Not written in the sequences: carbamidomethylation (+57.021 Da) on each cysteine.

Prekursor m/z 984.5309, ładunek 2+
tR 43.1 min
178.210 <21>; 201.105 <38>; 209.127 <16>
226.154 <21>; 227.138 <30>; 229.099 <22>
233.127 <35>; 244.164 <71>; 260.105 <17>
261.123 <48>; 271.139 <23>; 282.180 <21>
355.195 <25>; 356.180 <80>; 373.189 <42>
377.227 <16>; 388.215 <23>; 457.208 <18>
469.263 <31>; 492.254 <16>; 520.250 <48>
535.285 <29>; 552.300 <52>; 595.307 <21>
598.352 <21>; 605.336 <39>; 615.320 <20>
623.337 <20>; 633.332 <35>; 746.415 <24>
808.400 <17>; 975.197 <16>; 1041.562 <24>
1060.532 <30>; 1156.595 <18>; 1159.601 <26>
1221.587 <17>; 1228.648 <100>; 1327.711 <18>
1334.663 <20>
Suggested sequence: [Acetyl]-IAELTAVPGIFDTPEKPK - speculative
Neutral mass: 1967.047 Da
Ions assigned:
178.210 <21> = unassigned; 201.105 <38> = unassigned; 209.127 <16> = b2-H2O
226.154 <21> = y2-H2O; 227.138 <30> = b2; 229.099 <22> = unassigned
233.127 <35> = unassigned; 244.164 <71> = y2; 260.105 <17> = unassigned
261.123 <48> = unassigned; 271.139 <23> = unassigned; 282.180 <21> = unassigned
355.195 <25> = int PEK; 356.180 <80> = b3; 373.189 <42> = unassigned
377.227 <16> = unassigned; 388.215 <23> = unassigned; 457.208 <18> = unassigned
469.263 <31> = b4; 492.254 <16> = unassigned; 520.250 <48> = unassigned
535.285 <29> = unassigned; 552.300 <52> = b5-H2O; 595.307 <21> = unassigned
598.352 <21> = y5; 605.336 <39> = unassigned; 615.320 <20> = unassigned
623.337 <20> = b6-H2O; 633.332 <35> = unassigned; 746.415 <24> = unassigned
808.400 <17> = unassigned; 975.197 <16> = unassigned; 1041.562 <24> = unassigned
1060.532 <30> = unassigned; 1156.595 <18> = unassigned; 1159.601 <26> = unassigned
1221.587 <17> = unassigned; 1228.648 <100> = y11; 1327.711 <18> = y12
1334.663 <20> = unassigned

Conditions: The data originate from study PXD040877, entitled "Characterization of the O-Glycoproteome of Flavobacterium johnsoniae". Organism of origin: Flavobacterium johnsoniae UW101. Recorded for this sample: strain: UW101; material: soluble fraction; extract: SDS-PAGE gel bands, trypsin digest. Proteins were proteolysed with trypsin. MS/MS acquired on Orbitrap Fusion Lumos.